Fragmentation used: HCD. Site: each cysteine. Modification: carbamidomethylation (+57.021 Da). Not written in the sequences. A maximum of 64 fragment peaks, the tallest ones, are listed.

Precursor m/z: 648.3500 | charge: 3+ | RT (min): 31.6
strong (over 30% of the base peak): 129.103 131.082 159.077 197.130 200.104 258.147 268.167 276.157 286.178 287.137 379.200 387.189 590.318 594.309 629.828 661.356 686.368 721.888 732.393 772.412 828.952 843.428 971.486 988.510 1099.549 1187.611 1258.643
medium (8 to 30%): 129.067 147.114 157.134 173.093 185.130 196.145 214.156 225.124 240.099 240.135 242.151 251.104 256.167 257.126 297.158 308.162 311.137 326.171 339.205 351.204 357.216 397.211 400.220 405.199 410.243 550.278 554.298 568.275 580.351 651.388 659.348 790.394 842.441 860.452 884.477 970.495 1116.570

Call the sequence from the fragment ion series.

Precursor at m/z 648.3500 and 3+, hence neutral mass 1942.028 Da.

y ions in order from the C-terminus, measured from water plus a proton (19.018):
y1 147.114: +128.096 = K
y2 276.157: +129.043 = E
y3 405.199: +129.042 = E
y5 590.318: +185.119 = a gap that may be G + K (this step gives no order)
y6 661.356: +71.038 = A
y7 732.393: +71.037 = A
y8 860.452: +128.059 = Q
y9 988.510: +128.058 = Q
y10 1116.570: +128.060 = Q
y11 1187.611: +71.041 = A
y12 1258.643: +71.032 = A
From the last y ion to the intact peptide (MH+): 684.39 = a stretch that the mass alone does not identify

Series: b; read from: N-terminus; start: a proton (1.007):
b2 159.077: +158.070 = a gap that may be A + S, or G + T (this step gives no order)
b3 287.137: +128.060 = Q
b4 400.220: +113.083 = L/I

Across the two ladders, b 400.220 to the complement of y 1258.643: 285.18 = a stretch that the mass alone does not identify

These singly charged ions give only part of the sequence: {158.070}QL{285.18}AAQQQAA{185.119}EEK. Leu and Ile weigh the same, so both are written L.

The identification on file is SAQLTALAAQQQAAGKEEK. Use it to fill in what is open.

158.070: SA, 158.069 by calculation
285.18: TAL, 285.169 by calculation
185.119: GK, 185.116 by calculation
Whole peptide: calculated 1942.012 Da, measured 1942.028.

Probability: 0.99
Peak assignments: int AG 129.067, y1-H2O 129.103, a2 131.082, y1 147.114, int AL-CO 157.134, b2 159.077, int TA 173.093, int AL 185.130, int AQ 200.104, int QL-CO 214.156, int QL 242.151, int ALA 256.167, int QQ 257.126, y2-H2O 258.147, int LTA-H2O 268.167, y2 276.157, int LTA 286.178, b3 287.137, int TALA 357.216, y3-H2O 387.189, b4 400.220, y3 405.199, y10-NH3^2+ 550.278, b6-H2O 554.298, y5 590.318, y11^2+ 594.309, y12^2+ 629.828, y6 661.356, y13^2+ 686.368, y14^2+ 721.888, y7 732.393, y15^2+ 772.412, y16^2+ 828.952, y8-H2O 842.441, y8-NH3 843.428, y8 860.452, y17-NH3^2+ 884.477, y9-H2O 970.495, y9-NH3 971.486, y9 988.510, y10-NH3 1099.549, y10 1116.570, y11 1187.611, y12 1258.643